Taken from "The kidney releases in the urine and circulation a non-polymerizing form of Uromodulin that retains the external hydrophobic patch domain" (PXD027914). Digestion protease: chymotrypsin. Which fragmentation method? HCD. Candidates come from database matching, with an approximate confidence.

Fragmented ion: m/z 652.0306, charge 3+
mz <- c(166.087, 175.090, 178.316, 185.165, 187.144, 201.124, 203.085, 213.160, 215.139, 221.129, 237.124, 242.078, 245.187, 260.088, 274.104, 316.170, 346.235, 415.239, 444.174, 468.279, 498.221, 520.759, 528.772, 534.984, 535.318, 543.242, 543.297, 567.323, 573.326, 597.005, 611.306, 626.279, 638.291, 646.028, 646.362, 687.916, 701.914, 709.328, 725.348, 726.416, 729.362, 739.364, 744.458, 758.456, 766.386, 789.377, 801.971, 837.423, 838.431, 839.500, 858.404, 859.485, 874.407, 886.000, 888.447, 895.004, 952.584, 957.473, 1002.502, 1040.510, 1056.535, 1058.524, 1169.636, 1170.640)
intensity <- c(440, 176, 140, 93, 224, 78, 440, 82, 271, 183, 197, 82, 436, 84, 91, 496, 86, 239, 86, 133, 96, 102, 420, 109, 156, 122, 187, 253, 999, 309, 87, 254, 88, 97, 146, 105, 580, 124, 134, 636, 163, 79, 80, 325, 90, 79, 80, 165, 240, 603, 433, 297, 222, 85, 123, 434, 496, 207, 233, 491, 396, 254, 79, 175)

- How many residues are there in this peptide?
  A total of 17 residues.

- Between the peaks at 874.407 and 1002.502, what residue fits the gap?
  Taking the difference yields 128.095, in agreement with lysine (K), residue mass 128.095.

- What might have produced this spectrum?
  * ELRIVDLIKGQHLSDAF - 99%

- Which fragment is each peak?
  726.42	b(6)
839.50	b(7)
701.91	b(12)++
952.58	b(8)
166.09	y(1)
895.00	b(16)++
758.46	b(13)++
859.49	b(15)++
215.14	a(2)
1002.50	y(9)
874.41	y(8)
237.12	y(2)
646.36	precursor-NH3+++
468.28	b(8)-NH3++
646.03	precursor-H2O+++
274.10	internal SDA
886.00	b(16)-H2O++
801.97	b(14)++

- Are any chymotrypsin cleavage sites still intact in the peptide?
  The chain stayed uncut after L2, L7 and L13, which makes 3.